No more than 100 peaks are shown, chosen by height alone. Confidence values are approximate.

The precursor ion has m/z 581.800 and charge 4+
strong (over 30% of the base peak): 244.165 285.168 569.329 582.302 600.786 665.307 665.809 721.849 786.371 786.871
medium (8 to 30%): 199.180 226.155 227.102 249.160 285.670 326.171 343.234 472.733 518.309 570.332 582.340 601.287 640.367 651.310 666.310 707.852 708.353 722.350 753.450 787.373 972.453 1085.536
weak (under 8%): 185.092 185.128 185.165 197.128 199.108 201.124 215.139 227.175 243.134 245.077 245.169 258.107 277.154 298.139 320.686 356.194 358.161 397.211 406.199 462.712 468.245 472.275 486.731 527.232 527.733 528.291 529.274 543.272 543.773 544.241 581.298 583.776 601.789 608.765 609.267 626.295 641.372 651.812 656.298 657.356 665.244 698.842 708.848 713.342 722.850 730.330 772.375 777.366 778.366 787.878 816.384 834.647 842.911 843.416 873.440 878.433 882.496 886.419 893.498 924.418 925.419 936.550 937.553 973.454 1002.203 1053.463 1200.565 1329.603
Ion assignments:
m/z 244.165: y2 +PK
m/z 343.234: y3 +V
m/z 472.275: y4 +E
m/z 569.329: y5 +P
m/z 285.168: y5(2+)
m/z 640.367: y6 +A
m/z 320.686: y6(2+)
m/z 753.450: y7 +L
m/z 882.496: y8 +E
m/z 277.154: b2 +LY
m/z 406.199: b3 +E
m/z 972.453: b8
m/z 486.731: b8(2+)
m/z 1085.536: b9 +L
m/z 543.272: b9(2+)
m/z 1200.565: b10 +D
m/z 600.786: b10(2+)
m/z 1329.603: b11 +E
m/z 665.307: b11(2+)
m/z 721.849: b12(2+) +I
m/z 786.371: b13(2+) +E
m/z 842.911: b14(2+) +L
m/z 878.433: b15(2+) +A
m/z 226.155: y2-18
m/z 656.298: b11-18(2+)
m/z 713.342: b12-17(2+)
m/z 777.366: b13-18(2+)
m/z 249.160: a2
m/z 185.128: int(LA)
m/z 197.128: int(VP)
m/z 199.108: int(PE-28)
m/z 215.139: int(EI-28)
m/z 227.102: int(PE)
m/z 243.134: int(EI)
m/z 245.077: int(DE)
m/z 298.139: int(APE)
m/z 326.171: int(PEV)
m/z 358.161: int(LDE)
m/z 397.211: int(APEV)
m/z 245.169: y2 M+1
m/z 285.670: y5(2+) M+1
m/z 543.773: b9(2+) M+1
m/z 570.332: y5 M+1
m/z 601.287: b10(2+) M+1
m/z 601.789: b10(2+) M+2
m/z 641.372: y6 M+1
m/z 665.809: b11(2+) M+1
m/z 666.310: b11(2+) M+2
m/z 722.350: b12(2+) M+1
m/z 722.850: b12(2+) M+2
m/z 786.871: b13(2+) M+1
m/z 787.373: b13(2+) M+2
m/z 787.878: b13(2+) M+3
m/z 843.416: b14(2+) M+1
m/z 973.454: b8 M+1
Plausible peptides:
  LYEGTRDHLDEIELAPEVPK (0.99)
Elemental formula: C103H162N26O35; Calculated monoisotopic mass: 2323.1696 Da; Intensity explained: 74%; Cleavages seen: 13 of 19; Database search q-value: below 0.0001; Organism: Chlorobaculum tepidum

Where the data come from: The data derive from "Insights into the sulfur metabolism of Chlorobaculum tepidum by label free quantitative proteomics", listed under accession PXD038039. The sample was sourced from Chlorobaculum tepidum TLS. Conditions of this sample: material: whole cell lysate; time: 20 hours post incubation. The digest was prepared with trypsin. Tandem mass spectra were obtained by HCD.